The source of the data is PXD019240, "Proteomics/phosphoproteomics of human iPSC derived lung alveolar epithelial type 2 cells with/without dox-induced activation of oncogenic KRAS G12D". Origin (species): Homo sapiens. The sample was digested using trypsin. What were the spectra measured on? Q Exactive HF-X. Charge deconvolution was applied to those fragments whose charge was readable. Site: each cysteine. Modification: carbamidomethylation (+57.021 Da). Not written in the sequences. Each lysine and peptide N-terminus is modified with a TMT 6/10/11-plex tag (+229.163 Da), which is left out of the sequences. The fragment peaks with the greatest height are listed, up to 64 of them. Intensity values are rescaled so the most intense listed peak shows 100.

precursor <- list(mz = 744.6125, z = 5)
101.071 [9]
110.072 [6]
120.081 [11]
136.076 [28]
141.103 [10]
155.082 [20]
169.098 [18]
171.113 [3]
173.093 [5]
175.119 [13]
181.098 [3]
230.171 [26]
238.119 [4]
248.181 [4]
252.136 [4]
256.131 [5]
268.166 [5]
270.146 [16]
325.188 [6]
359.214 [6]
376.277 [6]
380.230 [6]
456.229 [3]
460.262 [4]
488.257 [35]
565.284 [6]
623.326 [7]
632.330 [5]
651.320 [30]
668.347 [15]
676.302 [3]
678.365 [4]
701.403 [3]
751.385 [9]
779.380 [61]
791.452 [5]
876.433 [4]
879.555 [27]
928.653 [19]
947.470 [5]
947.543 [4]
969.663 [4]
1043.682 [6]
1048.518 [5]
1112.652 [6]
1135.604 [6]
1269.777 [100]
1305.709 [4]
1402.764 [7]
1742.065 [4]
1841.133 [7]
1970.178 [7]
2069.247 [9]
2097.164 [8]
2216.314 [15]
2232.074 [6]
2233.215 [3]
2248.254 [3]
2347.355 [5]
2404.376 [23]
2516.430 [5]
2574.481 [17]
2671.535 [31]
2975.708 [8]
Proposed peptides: {"EEYQPATPGLGMFVEVKDPEDKVILAR": 0.99}
Modified residues: only the fixed ones; Chemical formula: C160[13C]12H275N36[15N]3O49S; Calculated mass: 3718.0260 Da; Error: +0.0 ppm; Matched intensity: 79%; Cleavages seen: 19 of 26; Species: Homo sapiens; Observed mass: 3718.026 Da
Assignments: 101.071: imm(Q), 120.081: imm(F), 136.076: imm(Y), 141.103: int(PA-28), 155.082: int(PG), 169.098: int(PA), 171.113: int(GL), 173.093: int(AT), 175.119: y1, 230.171: intact tag, 238.119: int(TPG-18), 252.136: int(PAT-18), 256.131: int(TPG), 268.166: int(PGL), 270.146: int(PAT), 325.188: int(PGLG), 359.214: b1, 456.229: int(PGLGM), 460.262: a2, 488.257: b2, 623.326: a3, 651.320: b3, 701.403: int(EVKD), 751.385: a4, 779.380: b4, 876.433: b5, 928.653: y6, 947.470: b6, 1043.682: y7, 1048.518: b7, 1269.777: y9, 1742.065: y11, 1841.133: y12, 1970.178: y13, 2069.247: y14, 2216.314: y15, 2347.355: y16, 2404.376: y17, 2574.481: y19, 2671.535: y20